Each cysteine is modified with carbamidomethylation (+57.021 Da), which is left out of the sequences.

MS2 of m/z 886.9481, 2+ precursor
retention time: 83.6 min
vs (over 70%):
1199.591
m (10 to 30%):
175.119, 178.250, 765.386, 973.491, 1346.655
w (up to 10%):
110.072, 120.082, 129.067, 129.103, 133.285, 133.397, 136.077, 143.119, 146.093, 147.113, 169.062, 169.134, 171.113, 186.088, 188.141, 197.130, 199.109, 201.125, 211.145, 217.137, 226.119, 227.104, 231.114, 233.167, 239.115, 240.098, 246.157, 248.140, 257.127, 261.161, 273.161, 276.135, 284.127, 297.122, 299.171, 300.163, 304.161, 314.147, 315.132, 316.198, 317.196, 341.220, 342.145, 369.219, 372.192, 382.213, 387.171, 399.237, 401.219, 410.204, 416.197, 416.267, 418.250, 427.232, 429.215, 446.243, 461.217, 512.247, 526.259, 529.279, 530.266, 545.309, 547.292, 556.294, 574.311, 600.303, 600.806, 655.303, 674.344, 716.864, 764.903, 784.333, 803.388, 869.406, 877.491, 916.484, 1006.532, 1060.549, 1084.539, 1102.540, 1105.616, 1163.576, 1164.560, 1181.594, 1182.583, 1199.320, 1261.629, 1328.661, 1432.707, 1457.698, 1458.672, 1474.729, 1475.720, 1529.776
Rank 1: LGQQFPEGLEEEVAAR (0.99)
Modified residues: none
Elemental formula: C77H121N21O27
Calculated monoisotopic mass: 1771.8741 Da
Backbone bonds with an ion: 14 of 15
Fragment matches:
1199.591: y11
1346.655: y12
973.491: y9
175.119: y1
299.171: b3
674.344: y6
803.388: y7
416.267: y4
186.088: int GQ
1102.540: y10
314.147: int GQQ
427.232: b4
171.113: b2
1181.594: y11-H2O
120.082: immonium F
257.127: int QQ
1182.583: y11-NH3
1474.729: y13
317.196: y3
461.217: int GQQF
545.309: y5
916.484: y8
600.806: y11²⁺ M+1
600.303: y11²⁺
1457.698: y13-NH3
248.140: int QF-CO
246.157: y2
227.104: int PE
276.135: int QF
1328.661: y12-H2O
410.204: b4-NH3
284.127: int PEG
143.119: a2
1084.539: y10-H2O
199.109: int PE-CO
300.163: y3-NH3
556.294: b5-H2O
399.237: y4-NH3

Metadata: Sample origin: Moorella thermoacetica ATCC 39073. Experimental condition: strain: ATCC 39073. Peptides were generated by digestion with trypsin. Fragmentation by HCD; spectra measured on Orbitrap Fusion Lumos.